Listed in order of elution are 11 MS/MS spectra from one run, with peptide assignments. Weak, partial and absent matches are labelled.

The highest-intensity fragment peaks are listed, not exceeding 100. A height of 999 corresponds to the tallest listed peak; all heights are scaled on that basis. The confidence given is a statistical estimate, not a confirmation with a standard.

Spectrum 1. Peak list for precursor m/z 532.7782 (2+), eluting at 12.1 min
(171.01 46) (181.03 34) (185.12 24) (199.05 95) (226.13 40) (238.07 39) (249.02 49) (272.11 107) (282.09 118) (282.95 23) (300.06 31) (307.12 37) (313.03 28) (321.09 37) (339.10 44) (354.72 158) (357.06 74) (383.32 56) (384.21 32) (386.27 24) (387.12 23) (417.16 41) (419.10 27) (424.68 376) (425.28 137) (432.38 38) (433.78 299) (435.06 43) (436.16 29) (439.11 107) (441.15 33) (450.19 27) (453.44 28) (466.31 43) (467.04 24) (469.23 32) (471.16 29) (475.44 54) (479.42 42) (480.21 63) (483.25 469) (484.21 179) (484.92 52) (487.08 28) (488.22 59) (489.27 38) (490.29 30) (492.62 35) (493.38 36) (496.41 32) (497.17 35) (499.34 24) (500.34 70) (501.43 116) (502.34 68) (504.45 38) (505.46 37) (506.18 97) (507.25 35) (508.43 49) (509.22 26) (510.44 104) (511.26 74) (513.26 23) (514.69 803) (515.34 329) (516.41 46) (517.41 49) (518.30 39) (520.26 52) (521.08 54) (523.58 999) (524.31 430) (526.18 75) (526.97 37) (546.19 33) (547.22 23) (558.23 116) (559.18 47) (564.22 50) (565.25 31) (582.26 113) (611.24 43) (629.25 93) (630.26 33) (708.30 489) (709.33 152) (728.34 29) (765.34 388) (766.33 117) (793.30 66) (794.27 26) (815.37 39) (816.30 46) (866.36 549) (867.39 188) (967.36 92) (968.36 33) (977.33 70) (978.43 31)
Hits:
  PTTGPQPNPR (prob. 99%)
Modifications: none
Precursor mass error: +0.7 ppm
Explained intensity: 51%
Observed mass: 1063.542 Da
Peak annotations:
- 386.27: y(3)
- 483.25: y(4)
- 611.24: y(5)
- 708.30: y(6)
- 354.72: y(6) 2+
- 765.34: y(7)
- 866.36: y(8)
- 433.78: y(8) 2+
- 967.36: y(9)
- 199.05: b(2)
- 300.06: b(3)
- 357.06: b(4)
- 582.26: b(6)
- 793.30: b(8)
- 424.68: y(8)-H2O 2+
- 181.03: b(2)-H2O
- 282.09: b(3)-H2O
- 339.10: b(4)-H2O
- 564.22: b(6)-H2O
- 171.01: a(2)
- 272.11: y(2) or a(3)
- 523.58: precursor-H2O 2+
- 709.33: y(6) 13C
- 766.33: y(7) 13C
- 794.27: b(8) 13C
- 867.39: y(8) 13C
- 968.36: y(9) 13C

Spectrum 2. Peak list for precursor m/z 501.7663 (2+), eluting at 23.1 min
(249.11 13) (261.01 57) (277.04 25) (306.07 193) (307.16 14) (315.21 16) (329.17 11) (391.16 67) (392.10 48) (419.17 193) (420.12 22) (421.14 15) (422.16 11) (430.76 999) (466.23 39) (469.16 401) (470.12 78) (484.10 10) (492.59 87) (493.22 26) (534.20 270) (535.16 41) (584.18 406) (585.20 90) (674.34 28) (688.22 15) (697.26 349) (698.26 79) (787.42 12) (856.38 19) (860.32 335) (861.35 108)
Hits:
  AAYLDPGPAK (prob. 99%)
Modifications: none
Precursor mass error: -0.1 ppm
Explained intensity: 93%
Observed mass: 1001.518 Da
Peak annotations:
- 315.21: y(3)
- 469.16: y(5)
- 584.18: y(6)
- 697.26: y(7)
- 860.32: y(8)
- 430.76: y(8) 2+
- 466.23: y(9) 2+
- 306.07: b(3)
- 419.17: b(4)
- 534.20: b(5)
- 688.22: b(7)
- 856.38: b(9)
- 391.16: a(4)
- 492.59: precursor-H2O 2+
- 420.12: b(4) 13C
- 470.12: y(5) 13C
- 535.16: b(5) 13C
- 585.20: y(6) 13C
- 698.26: y(7) 13C
- 861.35: y(8) 13C

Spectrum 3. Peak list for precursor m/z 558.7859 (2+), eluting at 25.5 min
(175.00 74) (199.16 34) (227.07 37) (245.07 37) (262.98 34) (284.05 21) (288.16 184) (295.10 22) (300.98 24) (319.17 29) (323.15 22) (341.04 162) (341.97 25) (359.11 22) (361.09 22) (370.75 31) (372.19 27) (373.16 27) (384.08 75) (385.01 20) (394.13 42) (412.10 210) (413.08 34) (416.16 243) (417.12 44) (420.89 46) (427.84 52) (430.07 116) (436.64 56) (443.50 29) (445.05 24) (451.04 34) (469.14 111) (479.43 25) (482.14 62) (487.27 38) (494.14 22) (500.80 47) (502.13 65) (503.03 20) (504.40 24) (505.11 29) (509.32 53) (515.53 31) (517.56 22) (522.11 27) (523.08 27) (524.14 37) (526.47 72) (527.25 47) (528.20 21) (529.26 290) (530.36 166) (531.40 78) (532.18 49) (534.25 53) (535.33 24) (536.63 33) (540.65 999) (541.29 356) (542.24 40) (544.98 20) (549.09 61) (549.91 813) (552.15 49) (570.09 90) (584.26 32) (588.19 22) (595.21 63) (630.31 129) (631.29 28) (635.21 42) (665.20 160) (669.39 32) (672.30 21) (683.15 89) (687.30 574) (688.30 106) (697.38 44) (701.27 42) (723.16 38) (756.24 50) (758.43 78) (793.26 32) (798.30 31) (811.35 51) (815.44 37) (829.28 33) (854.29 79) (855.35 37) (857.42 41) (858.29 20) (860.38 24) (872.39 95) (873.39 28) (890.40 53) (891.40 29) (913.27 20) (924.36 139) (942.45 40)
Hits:
  EN(+0.98)GGAGTLQIR (prob. 98%)
Modifications: deamidation on N2
Precursor mass error: +0.1 ppm
Explained intensity: 49%
Observed mass: 1115.557 Da
Peak annotations:
- 175.00: y(1)
- 288.16: y(2)
- 416.16: y(3)
- 529.26: y(4)
- 630.31: y(5)
- 687.30: y(6)
- 758.43: y(7)
- 815.44: y(8)
- 872.39: y(9)
- 245.07: b(2)
- 359.11: b(4)
- 430.07: b(5)
- 588.19: b(7)
- 701.27: b(8)
- 829.28: b(9)
- 942.45: b(10)
- 227.07: b(2)-H2O
- 284.05: b(3)-H2O
- 341.04: b(4)-H2O
- 412.10: b(5)-H2O
- 469.14: b(6)-H2O
- 570.09: b(7)-H2O
- 683.15: b(8)-H2O
- 811.35: b(9)-H2O
- 924.36: b(10)-H2O
- 549.91: precursor-H2O 2+
- 417.12: y(3) 13C
- 631.29: y(5) 13C
- 688.30: y(6) 13C
- 873.39: y(9) 13C

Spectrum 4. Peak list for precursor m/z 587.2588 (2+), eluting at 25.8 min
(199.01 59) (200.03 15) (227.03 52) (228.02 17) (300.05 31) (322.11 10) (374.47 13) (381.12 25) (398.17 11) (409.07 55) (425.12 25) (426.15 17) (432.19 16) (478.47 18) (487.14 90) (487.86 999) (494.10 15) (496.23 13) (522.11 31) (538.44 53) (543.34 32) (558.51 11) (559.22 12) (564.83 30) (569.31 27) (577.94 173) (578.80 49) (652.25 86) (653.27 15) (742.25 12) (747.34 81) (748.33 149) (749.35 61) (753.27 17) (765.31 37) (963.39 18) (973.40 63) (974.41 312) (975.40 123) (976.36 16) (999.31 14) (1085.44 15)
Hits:
  C(+39.99)AGHLGYAADR (prob. 70%)
Observed mass: 1172.503 Da
Peak annotations:
- 432.19: y(4)
- 652.25: y(6)
- 765.31: y(7)
- 409.07: b(4)
- 522.11: b(5)
- 742.25: b(7)
- 999.31: b(10)
- 747.34: y(7)-H2O
- 748.33: y(7)-NH3
- 381.12: a(4)
- 577.94: precursor-H2O 2+
- 653.27: y(6) 13C
- 749.35: y(7)-NH3 13C

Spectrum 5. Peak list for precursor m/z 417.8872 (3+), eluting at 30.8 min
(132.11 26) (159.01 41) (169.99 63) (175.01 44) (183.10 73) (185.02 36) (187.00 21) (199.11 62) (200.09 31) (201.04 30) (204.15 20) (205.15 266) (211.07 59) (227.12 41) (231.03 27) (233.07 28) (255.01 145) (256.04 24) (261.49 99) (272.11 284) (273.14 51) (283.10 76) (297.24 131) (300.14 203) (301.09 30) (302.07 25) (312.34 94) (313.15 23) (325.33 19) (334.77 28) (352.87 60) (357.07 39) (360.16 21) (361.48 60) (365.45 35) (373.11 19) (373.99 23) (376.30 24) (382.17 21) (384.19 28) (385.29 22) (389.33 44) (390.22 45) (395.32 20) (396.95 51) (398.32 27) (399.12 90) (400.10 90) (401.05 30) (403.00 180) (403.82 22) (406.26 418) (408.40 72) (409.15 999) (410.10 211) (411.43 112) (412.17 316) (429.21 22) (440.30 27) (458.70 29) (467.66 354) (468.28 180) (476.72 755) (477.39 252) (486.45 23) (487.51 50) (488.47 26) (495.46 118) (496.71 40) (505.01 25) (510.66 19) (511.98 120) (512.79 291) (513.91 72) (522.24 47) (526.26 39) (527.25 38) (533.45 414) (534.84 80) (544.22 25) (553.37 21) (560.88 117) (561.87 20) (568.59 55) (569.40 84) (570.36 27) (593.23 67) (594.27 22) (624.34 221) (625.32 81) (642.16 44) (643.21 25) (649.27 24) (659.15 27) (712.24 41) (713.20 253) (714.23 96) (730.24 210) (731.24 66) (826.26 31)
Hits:
  WLETEALPHR (prob. 99%)
Modifications: none
Precursor mass error: -0.8 ppm
Explained intensity: 43%
Observed mass: 1250.640 Da
Peak annotations:
- 175.01: y(1)
- 409.15: y(3)
- 205.15: y(3) 2+
- 522.24: y(4)
- 593.23: y(5)
- 297.24: y(5) 2+
- 476.72: y(8) 2+
- 533.45: y(9) 2+
- 300.14: b(2)
- 429.21: b(3)
- 659.15: b(5)
- 730.24: b(6)
- 467.66: y(8)-H2O 2+
- 272.11: a(2)
- 312.34: y(2) or y(8)-H2O 3+
- 410.10: y(3) 13C
- 594.27: y(5) 13C
- 731.24: b(6) 13C

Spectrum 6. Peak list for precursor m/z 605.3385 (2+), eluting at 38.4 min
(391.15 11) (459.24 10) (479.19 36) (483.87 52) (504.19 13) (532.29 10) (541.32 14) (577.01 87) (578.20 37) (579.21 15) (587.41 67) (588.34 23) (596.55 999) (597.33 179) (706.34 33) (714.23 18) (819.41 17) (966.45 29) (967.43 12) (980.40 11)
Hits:
  QDFLKVFQGK (prob. 90%)
Modifications: none
Precursor mass error: +5.9 ppm
Explained intensity: 70%
Observed mass: 1208.662 Da
Peak annotations:
- 479.19: y(4)
- 706.34: y(6)
- 966.45: y(8)
- 483.87: y(8) 2+
- 504.19: b(4)
- 596.55: precursor-H2O 2+
- 967.43: y(8) 13C

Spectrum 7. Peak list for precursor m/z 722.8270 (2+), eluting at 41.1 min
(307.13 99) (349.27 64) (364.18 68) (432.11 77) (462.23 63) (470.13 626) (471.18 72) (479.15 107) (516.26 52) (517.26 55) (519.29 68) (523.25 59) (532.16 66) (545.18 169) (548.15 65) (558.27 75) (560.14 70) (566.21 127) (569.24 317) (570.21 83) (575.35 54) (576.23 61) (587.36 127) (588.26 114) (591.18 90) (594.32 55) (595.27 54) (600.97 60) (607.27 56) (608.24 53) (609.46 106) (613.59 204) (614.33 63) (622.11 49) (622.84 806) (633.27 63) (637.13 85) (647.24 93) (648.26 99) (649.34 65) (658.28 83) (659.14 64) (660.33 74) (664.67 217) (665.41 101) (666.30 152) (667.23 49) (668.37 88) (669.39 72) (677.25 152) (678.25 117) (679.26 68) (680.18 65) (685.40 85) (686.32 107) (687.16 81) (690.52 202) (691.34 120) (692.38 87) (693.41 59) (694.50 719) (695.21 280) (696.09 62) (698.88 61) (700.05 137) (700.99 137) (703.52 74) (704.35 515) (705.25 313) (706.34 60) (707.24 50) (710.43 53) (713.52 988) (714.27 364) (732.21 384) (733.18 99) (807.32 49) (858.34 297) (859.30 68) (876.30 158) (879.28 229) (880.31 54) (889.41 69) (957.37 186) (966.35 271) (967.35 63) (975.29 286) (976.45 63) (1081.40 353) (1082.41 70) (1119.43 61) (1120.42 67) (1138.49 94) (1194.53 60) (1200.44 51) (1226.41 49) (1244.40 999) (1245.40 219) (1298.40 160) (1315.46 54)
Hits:
  SIYN(+0.98)SFYVYC(+57.02)K (prob. 99%)
Modifications: deamidation on N4 and carbamidomethylation on C10
Precursor mass error: +1.0 ppm
Explained intensity: 52%
Observed mass: 1443.639 Da
Peak annotations:
- 307.13: y(2)
- 470.13: y(3)
- 569.24: y(4)
- 732.21: y(5)
- 879.28: y(6)
- 966.35: y(7)
- 1081.40: y(8)
- 1244.40: y(9)
- 622.84: y(9) 2+
- 364.18: b(3)
- 479.15: b(4)
- 566.21: b(5)
- 876.30: b(7)
- 975.29: b(8)
- 1138.49: b(9)
- 1298.40: b(10)
- 1226.41: y(9)-H2O
- 462.23: b(4)-NH3
- 548.15: b(5)-H2O
- 695.21: b(6)-H2O
- 858.34: b(7)-H2O
- 957.37: b(8)-H2O
- 1120.42: b(9)-H2O
- 713.52: precursor-H2O 2+
- 471.18: y(3) 13C
- 570.21: y(4) 13C
- 696.09: b(6)-H2O 13C
- 733.18: y(5) 13C
- 880.31: y(6) 13C
- 967.35: y(7) 13C
- 976.45: b(8) 13C
- 1082.41: y(8) 13C
- 1245.40: y(9) 13C

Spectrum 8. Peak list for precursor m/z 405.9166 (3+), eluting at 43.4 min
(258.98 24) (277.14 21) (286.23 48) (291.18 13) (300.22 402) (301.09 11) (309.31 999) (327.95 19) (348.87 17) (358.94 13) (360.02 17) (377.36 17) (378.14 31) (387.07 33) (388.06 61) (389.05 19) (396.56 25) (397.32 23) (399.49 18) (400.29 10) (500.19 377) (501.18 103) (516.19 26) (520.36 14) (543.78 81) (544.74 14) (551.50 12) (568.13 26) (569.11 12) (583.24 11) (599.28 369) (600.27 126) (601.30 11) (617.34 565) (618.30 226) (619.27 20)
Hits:
  KEELVPFLLK (prob. 99%)
Modifications: none
Precursor mass error: +0.4 ppm
Explained intensity: 84%
Observed mass: 1214.728 Da
Peak annotations:
- 617.34: y(5)
- 309.31: y(5) 2+
- 387.07: b(3)
- 500.19: b(4)
- 599.28: b(5)
- 300.22: b(5) 2+
- 501.18: b(4) 13C
- 600.27: b(5) 13C
- 618.30: y(5) 13C

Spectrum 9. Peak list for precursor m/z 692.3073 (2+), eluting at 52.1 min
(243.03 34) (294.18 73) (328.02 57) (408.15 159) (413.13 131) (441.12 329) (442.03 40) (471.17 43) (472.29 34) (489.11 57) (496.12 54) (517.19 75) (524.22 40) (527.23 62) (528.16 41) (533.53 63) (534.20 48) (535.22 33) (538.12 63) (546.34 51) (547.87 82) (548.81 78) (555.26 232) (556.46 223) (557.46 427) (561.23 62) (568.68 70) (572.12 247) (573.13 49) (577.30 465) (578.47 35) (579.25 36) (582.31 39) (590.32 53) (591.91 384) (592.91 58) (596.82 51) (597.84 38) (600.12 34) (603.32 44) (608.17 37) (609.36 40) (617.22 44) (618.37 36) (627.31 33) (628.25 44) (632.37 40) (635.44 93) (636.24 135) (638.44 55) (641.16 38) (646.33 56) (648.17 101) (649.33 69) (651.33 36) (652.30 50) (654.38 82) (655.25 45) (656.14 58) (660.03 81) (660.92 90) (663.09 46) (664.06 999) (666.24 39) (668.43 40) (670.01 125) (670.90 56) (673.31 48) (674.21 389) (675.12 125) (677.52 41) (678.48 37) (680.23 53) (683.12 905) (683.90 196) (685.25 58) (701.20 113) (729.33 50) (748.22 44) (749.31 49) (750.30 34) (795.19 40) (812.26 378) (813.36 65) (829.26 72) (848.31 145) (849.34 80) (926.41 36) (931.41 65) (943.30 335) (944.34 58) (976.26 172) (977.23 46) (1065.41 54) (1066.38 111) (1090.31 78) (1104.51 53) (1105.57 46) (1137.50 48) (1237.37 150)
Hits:
  C(+39.99)SPIMEQFNFK (prob. 70%)
Observed mass: 1382.600 Da
Peak annotations:
- 294.18: y(2)
- 408.15: y(3)
- 555.26: y(4)
- 812.26: y(6)
- 943.30: y(7)
- 577.30: y(9) 2+
- 328.02: b(3)
- 441.12: b(4)
- 572.12: b(5)
- 701.20: b(6)
- 829.26: b(7)
- 976.26: b(8)
- 1090.31: b(9)
- 1237.37: b(10)
- 538.12: y(4)-NH3
- 666.24: y(5)-NH3
- 413.13: a(4)
- 442.03: b(4) 13C
- 573.13: b(5) 13C
- 813.36: y(6) 13C
- 944.34: y(7) 13C
- 977.23: b(8) 13C

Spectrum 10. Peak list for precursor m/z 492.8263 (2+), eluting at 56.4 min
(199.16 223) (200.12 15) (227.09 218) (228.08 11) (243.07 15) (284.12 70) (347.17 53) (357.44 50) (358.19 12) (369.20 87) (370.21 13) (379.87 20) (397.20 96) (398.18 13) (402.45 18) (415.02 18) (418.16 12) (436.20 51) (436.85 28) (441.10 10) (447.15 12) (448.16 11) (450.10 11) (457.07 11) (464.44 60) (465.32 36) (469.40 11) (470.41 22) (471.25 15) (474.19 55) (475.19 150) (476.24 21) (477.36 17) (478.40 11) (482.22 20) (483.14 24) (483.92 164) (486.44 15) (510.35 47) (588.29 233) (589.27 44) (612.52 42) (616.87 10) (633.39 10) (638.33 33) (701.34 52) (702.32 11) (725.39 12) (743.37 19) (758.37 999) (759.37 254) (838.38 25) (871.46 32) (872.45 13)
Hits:
  ILGLIQSIK (prob. 99%)
Modifications: none
Precursor mass error: +0.1 ppm
Explained intensity: 82%
Observed mass: 983.638 Da
Peak annotations:
- 347.17: y(3)
- 475.19: y(4)
- 588.29: y(5)
- 701.34: y(6)
- 758.37: y(7)
- 871.46: y(8)
- 436.20: y(8) 2+
- 227.09: b(2)
- 284.12: b(3)
- 397.20: b(4)
- 510.35: b(5)
- 638.33: b(6)
- 838.38: b(8)
- 199.16: a(2)
- 369.20: a(4)
- 482.22: a(5)
- 483.92: precursor-H2O 2+
- 398.18: b(4) 13C
- 476.24: y(4) 13C
- 589.27: y(5) 13C
- 702.32: y(6) 13C
- 759.37: y(7) 13C
- 872.45: y(8) 13C

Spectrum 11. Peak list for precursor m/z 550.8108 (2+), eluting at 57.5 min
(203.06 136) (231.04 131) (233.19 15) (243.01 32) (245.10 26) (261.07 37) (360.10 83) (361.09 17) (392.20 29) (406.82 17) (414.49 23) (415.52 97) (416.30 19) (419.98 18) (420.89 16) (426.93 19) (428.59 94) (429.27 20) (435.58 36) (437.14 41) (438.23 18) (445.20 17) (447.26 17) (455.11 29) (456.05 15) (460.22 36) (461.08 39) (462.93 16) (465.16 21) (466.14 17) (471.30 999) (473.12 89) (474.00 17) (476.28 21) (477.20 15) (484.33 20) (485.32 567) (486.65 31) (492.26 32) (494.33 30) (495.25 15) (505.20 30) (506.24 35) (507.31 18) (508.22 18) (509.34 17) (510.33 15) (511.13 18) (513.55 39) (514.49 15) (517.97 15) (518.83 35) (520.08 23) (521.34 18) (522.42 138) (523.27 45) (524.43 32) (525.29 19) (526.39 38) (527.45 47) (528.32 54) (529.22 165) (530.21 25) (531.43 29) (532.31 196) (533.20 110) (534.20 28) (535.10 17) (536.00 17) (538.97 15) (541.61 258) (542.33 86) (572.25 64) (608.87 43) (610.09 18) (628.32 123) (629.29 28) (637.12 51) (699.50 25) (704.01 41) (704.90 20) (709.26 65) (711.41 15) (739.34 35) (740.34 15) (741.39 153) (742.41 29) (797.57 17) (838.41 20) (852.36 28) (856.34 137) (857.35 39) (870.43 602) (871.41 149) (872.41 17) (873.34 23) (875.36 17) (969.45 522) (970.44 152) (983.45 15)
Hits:
  MVELVHFLL (prob. 95%)
Modifications: none
Precursor mass error: -2.7 ppm
Explained intensity: 51%
Observed mass: 1099.607 Da
Peak annotations:
- 245.10: y(2)
- 392.20: y(3)
- 529.22: y(4)
- 628.32: y(5)
- 741.39: y(6)
- 870.43: y(7)
- 231.04: b(2)
- 360.10: b(3)
- 473.12: b(4)
- 572.25: b(5)
- 709.26: b(6)
- 856.34: b(7)
- 428.59: b(7) 2+
- 852.36: y(7)-H2O
- 455.11: b(4)-H2O
- 203.06: a(2)
- 485.32: y(8) 2+ or b(8) 2+
- 969.45: y(8) or b(8)
- 541.61: precursor-H2O 2+
- 361.09: b(3) 13C
- 474.00: b(4) 13C
- 530.21: y(4) 13C
- 629.29: y(5) 13C
- 742.41: y(6) 13C
- 857.35: b(7) 13C
- 871.41: y(7) 13C

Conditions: Recorded with CID fragmentation (instrument: Orbitrap Fusion ETD). Fragments were measured at unit resolution, so match them within 0.5 m/z. The sample consists of synthetic peptides.